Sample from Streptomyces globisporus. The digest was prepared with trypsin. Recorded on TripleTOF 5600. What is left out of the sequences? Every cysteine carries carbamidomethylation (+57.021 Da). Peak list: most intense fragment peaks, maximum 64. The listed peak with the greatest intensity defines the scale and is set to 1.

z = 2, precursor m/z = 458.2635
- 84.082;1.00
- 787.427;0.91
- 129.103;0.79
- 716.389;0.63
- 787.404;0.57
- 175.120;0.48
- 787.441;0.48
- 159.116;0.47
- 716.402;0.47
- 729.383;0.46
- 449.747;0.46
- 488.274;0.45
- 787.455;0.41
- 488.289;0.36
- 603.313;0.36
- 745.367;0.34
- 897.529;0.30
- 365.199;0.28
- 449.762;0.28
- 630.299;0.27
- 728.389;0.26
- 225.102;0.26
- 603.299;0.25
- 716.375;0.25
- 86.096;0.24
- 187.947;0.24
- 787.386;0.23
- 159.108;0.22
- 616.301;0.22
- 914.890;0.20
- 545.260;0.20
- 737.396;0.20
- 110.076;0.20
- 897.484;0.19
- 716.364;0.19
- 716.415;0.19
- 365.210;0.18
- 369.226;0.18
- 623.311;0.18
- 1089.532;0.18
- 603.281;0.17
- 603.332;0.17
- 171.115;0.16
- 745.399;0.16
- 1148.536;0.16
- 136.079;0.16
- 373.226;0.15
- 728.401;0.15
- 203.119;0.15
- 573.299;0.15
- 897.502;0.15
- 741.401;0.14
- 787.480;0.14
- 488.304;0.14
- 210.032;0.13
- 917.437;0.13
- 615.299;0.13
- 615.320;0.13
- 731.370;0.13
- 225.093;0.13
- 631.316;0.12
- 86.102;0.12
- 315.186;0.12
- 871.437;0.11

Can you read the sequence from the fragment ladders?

Precursor: m/z 458.2635; charge: 2+; neutral mass: 914.512 Da.

y ladder, starting at 19.018 for water plus a proton, read from the C-terminus:
y1 175.120: +156.102 = R
y(n) 488.289: +313.169 = residues left unassigned
y(n) 603.313: +115.024 = D
y(n) 716.389: +113.076 = L/I
y(n) 787.427: +71.038 = A
Going from the last y ion to the whole peptide (MH+): 128.09 = K

These singly charged ions give only part of the sequence: KALD{313.169}R. L = Leu or Ile.

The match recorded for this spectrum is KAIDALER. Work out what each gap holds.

ALE accounts for the 313.169 gap (calc. 313.164).
Whole peptide: calculated 914.519 Da, measured 914.512.

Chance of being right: 0.99
Explained peaks: 175.120: y1, 488.289: y4, 603.313: y5, 716.389: y6, 787.427: y7, 741.401: b7, 449.747: parent-17(2+), 84.082: Imm-K-17, 86.096: Imm-L/I